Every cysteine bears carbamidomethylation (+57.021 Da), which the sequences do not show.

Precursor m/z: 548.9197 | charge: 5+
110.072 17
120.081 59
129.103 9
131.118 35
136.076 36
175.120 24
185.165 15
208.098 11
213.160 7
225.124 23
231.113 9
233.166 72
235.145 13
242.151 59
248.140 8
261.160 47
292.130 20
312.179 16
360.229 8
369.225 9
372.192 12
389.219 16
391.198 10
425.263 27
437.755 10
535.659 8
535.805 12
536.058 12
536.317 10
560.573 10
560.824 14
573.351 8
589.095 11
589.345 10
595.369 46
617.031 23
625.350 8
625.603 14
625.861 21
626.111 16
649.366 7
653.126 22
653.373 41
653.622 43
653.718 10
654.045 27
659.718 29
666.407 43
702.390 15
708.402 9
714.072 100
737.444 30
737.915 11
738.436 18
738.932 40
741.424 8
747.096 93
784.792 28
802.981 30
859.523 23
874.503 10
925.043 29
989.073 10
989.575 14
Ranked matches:
* IQFLVYQMLKGLRYIHAAGIIHR	very high, 99%
Formula: C129H206N36O28S
Calculated mass: 2739.5523 Da
Precursor error: +3.6 ppm
Explained intensity: 71%
Bonds covered: 16 of 22
Source protein: Mitogen-activated protein kinase 12 (MAPK12, P53778)
Species: Homo sapiens
What each peak is:
* 110.07 = immonium H
* 120.08 = immonium F
* 136.08 = immonium Y
* 175.12 = y1
* 185.17 = internal LV-CO
* 213.16 = internal LV
* 225.12 = b2-NH3
* 233.17 = internal FL-CO
* 242.15 = b2
* 261.16 = internal FL
* 292.13 = internal YQ
* 312.18 = y2
* 360.23 = internal FLV
* 369.23 = y7++
* 372.19 = b3-NH3
* 389.22 = b3
* 391.20 = internal VYQ
* 425.26 = y3
* 437.76 = y8++
* 535.66 = y14+++
* 573.35 = y15+++
* 595.37 = y5
* 617.03 = y16+++
* 659.72 = y17+++
* 666.41 = y6
* 714.07 = y18+++
* 737.44 = y7
* 738.93 = y13++
* 747.10 = y19+++
* 784.79 = y20+++
* 802.98 = y14++
* 859.52 = y15++
* 874.50 = y8
* 925.04 = y16++
* 989.07 = y17++
* 989.58 = y17++ 13C

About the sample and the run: Sample from Homo sapiens. The peptides come from proteins digested with trypsin. MS2 fragmentation method: HCD.